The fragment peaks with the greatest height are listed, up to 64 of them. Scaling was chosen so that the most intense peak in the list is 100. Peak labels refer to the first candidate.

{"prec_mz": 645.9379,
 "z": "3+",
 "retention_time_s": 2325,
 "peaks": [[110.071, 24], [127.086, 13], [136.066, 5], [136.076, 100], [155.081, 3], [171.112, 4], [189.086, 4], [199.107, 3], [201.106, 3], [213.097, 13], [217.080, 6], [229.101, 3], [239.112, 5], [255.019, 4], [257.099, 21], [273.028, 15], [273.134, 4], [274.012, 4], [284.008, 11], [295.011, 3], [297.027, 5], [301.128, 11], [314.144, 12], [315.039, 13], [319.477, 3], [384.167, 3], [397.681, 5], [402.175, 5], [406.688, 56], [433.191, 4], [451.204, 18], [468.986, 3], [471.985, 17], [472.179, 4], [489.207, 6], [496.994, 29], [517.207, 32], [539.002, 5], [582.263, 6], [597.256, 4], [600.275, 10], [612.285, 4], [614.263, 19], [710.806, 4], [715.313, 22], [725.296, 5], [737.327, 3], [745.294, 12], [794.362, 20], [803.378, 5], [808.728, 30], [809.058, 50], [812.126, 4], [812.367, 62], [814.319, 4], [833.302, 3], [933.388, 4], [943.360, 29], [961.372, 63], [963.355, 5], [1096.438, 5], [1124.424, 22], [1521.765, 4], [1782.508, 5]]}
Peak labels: y2 +HG 213.097 | y3 +T 314.144 | y4 +H 451.204 | y6 +TY 715.313 | y7 +P 812.367 | y7++ 406.688 | b2 +DT 217.080 | b4 +YH 517.207 | b5 +P 614.263 | b6 +M 745.294 | b8 +SE 961.372 | b9 +Y 1124.424 | y4-H2O 433.191 | y7-H2O 794.362 | y7-H2O++ 397.681 | b7-H2O 814.319 | b8-H2O 943.360 | b8-H2O++ 472.179 | a2 189.086 | a4 489.207 | a9 1096.438 | internal-PT-CO 171.112 | internal-PT 199.107 | internal-PM-CO 201.106 | internal-PM 229.101 | internal-HT 239.112 | internal-YH-CO 273.134 | internal-YH 301.128 | internal-TYH-H2O 384.167 | internal-TYH 402.175 | internal-PTYHT 600.275 | immonium H 110.071 | immonium Y 136.076
Sequence: DTYHPMSEYPTYHTHG
Probability: 0.99
Runners-up: none
Modified residues: none
Elemental formula: C86H114N22O28S
Theoretical neutral mass: 1934.7894 Da
Precursor error: +1.3 ppm
Cleavages seen: 10 of 15
Protein: Mucin-1 (MUC1, P15941)
Organism: Homo sapiens
Precursor neutral mass: 1934.792 Da
Residues the ladder does not order: D1-T2, Y3-H4, S7-E8, T11-Y12, H15-G16

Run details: Organism(s): Homo sapiens. Fragmentation was carried out by HCD.